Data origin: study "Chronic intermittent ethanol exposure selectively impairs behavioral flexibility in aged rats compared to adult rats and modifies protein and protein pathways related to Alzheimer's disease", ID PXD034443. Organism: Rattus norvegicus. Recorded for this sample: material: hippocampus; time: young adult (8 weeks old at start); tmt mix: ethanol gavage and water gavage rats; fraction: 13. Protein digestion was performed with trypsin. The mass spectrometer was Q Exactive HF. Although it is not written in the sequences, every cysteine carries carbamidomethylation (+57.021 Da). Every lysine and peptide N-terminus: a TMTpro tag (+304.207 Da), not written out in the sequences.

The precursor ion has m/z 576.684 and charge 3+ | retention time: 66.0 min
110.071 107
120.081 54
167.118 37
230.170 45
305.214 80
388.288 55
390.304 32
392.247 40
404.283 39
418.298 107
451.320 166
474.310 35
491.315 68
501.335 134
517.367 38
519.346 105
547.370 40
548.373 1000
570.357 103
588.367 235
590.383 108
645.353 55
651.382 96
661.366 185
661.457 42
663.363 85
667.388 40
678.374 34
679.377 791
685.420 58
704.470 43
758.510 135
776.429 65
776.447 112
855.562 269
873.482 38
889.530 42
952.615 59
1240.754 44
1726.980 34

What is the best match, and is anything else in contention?
ITCPPPPIPK (prob. 0.99)

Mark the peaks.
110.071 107 [?]
120.081 54 [?]
167.118 37 [?]
230.170 45 [?]
305.214 80 [cleaved tag]
388.288 55 [?]
390.304 32 [a1]
392.247 40 [?]
404.283 39 [?]
418.298 107 [b1]
451.320 166 [y1]
474.310 35 [?]
491.315 68 [?]
501.335 134 [b2-H2O]
517.367 38 [?]
519.346 105 [b2]
547.370 40 [?]
548.373 1000 [y2]
570.357 103 [?]
588.367 235 [?]
590.383 108 [?]
645.353 55 [?]
651.382 96 [a3]
661.366 185 [b3-H2O]
661.457 42 [y3]
663.363 85 [?]
667.388 40 [?]
678.374 34 [?]
679.377 791 [b3]
685.420 58 [?]
704.470 43 [?]
758.510 135 [y4]
776.429 65 [b4]
776.447 112 [?]
855.562 269 [y5]
873.482 38 [b5]
889.530 42 [?]
952.615 59 [y6]
1240.754 44 [?]
1726.980 34 [?]